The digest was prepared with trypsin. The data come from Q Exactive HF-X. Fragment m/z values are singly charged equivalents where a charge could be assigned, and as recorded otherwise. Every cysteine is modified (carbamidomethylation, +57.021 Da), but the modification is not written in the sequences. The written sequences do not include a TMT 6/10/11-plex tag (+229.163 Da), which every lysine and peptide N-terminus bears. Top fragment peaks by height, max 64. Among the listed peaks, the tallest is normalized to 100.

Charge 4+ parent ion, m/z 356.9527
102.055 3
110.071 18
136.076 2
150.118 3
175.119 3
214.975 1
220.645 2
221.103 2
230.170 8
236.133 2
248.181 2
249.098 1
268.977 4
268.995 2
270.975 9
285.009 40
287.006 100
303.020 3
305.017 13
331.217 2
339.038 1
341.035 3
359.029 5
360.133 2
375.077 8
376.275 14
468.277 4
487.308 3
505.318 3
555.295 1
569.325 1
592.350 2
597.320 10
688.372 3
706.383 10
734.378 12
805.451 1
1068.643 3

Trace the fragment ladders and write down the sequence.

Neutral precursor mass: 1423.782 Da, from m/z 356.9527 at charge 4+.

In the y series, reading runs from the C-terminus and begins at water plus a proton (19.018):
y1 376.275: +357.257 = K(+229.16)
y2 505.318: +129.043 = E
y3 592.350: +87.032 = S
Subtracting the last y ion from MH+: 832.44 = residues not identified by this step

The b series goes from the N-terminus, and its starting value is a proton (1.007):
b1 331.217: +330.210 = T with the terminal +229.16
b2 468.277: +137.060 = H
b3 597.320: +129.043 = E
b4 734.378: +137.058 = H

b 734.378 plus y 592.350 differs from the neutral mass plus two protons by 99.07 = V

The match is the peptide THEHVSEK. Its calculated mass is 1423.783 Da.

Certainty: almost certain, 99%
Fragment matches: 102.055 = E immonium; 110.071 = H immonium; 230.170 = whole tag; 331.217 = b1; 376.275 = y1; 468.277 = b2; 487.308 = y2-H2O; 505.318 = y2; 569.325 = a3; 592.350 = y3; 597.320 = b3; 706.383 = a4; 734.378 = b4